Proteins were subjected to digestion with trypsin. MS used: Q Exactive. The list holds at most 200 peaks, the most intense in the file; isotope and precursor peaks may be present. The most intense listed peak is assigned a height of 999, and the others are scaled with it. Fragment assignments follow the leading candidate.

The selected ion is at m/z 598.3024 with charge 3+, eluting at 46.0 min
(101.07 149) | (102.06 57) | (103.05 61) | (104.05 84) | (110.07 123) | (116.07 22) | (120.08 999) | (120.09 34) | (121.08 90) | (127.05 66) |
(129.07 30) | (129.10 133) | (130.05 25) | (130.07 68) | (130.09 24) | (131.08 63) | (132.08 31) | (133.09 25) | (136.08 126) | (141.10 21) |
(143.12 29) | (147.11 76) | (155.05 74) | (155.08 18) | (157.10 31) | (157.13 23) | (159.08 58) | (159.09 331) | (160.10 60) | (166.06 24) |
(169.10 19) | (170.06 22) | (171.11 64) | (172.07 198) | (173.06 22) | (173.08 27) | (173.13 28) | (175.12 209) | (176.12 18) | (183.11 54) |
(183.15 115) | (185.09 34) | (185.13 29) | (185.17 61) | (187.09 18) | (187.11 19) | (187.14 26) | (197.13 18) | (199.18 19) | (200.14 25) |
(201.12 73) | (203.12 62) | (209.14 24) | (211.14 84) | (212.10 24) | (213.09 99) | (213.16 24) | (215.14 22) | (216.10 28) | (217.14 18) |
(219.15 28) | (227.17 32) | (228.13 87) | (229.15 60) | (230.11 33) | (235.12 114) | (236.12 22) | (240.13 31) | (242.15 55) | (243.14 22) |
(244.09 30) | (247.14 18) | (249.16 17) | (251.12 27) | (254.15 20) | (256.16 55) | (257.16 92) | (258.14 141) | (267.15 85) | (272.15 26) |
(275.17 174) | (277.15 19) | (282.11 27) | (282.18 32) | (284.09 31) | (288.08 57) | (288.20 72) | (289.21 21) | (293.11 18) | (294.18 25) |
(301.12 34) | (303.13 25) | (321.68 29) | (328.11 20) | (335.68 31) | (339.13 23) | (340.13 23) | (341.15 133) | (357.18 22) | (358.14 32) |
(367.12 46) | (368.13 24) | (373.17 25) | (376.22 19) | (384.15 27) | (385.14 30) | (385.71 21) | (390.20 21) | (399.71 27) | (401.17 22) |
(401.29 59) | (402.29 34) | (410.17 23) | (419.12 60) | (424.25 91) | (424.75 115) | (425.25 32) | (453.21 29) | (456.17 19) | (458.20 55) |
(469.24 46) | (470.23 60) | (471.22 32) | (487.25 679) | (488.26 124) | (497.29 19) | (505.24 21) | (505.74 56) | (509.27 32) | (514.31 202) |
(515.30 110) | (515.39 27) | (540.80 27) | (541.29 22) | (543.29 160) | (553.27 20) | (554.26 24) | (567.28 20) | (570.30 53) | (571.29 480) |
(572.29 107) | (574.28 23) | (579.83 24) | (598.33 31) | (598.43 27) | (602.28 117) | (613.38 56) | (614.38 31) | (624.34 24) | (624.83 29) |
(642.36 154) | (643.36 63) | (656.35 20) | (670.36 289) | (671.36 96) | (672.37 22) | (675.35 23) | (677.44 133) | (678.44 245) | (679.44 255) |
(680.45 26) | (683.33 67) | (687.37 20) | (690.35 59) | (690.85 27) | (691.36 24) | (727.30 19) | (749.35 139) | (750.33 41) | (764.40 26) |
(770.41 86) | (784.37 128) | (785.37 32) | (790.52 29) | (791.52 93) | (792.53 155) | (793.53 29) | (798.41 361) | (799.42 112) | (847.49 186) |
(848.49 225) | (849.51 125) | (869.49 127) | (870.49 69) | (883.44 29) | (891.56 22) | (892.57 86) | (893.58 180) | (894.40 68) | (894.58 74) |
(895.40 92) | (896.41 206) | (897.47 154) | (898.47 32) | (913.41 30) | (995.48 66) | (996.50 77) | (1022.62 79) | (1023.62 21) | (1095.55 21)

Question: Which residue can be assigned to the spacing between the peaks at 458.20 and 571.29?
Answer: Taking the difference yields 113.09, in agreement with leucine or isoleucine (L/I), residue mass 113.08.

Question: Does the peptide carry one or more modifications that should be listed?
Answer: No, none to report.

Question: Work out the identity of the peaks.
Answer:
- y(1) +K, 147.11
- y(2) +Q, 275.17
- y(3) +D, 390.20
- y(4) +P, 487.25
- y(5) +D, 602.28
- y(6) +F, 749.35
- y(7) +F, 896.41
- y(8) +V, 995.48
- b(4), 458.20
- b(5) +I, 571.29
- b(6) +V, 670.36
- b(6) 2+, 335.68
- b(7) +Q, 798.41
- b(7) 2+, 399.71
- b(8) +V, 897.47
- y(1)-H2O, 129.10
- y(1)-NH3, 130.09
- y(2)-H2O, 257.16
- y(2)-NH3, 258.14
- y(3)-NH3, 373.17
- y(3)-NH3 2+, 187.09
- y(4)-H2O, 469.24
- y(4)-NH3, 470.23
- y(4)-H2O 2+, 235.12
- b(3)-NH3, 384.15
- b(5)-H2O, 553.27
- b(5)-NH3, 554.26
- a(5), 543.29
- a(6), 642.36
- a(7), 770.41
- a(8), 869.49
- int(DPD), 328.11
- int(PDQ), 341.15
- int(FFD), 410.17
- immonium Q, 101.07
- immonium E, 102.06
- immonium F, 120.08
- immonium F isotope, 121.08
- y(4) isotope, 488.26
- b(5) isotope, 572.29
- a(6) isotope, 643.36
- b(6) isotope, 671.36
- b(7) isotope, 799.42
- a(8) isotope, 870.49
- b(8) isotope, 898.47

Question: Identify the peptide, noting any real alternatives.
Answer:
1. DREGIVQVFFDPDQK, 99%

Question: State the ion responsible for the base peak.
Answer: You are looking at immonium F at m/z 120.08, which corresponds to the immonium ion of phenylalanine.

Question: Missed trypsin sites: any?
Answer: 1 found, after R2.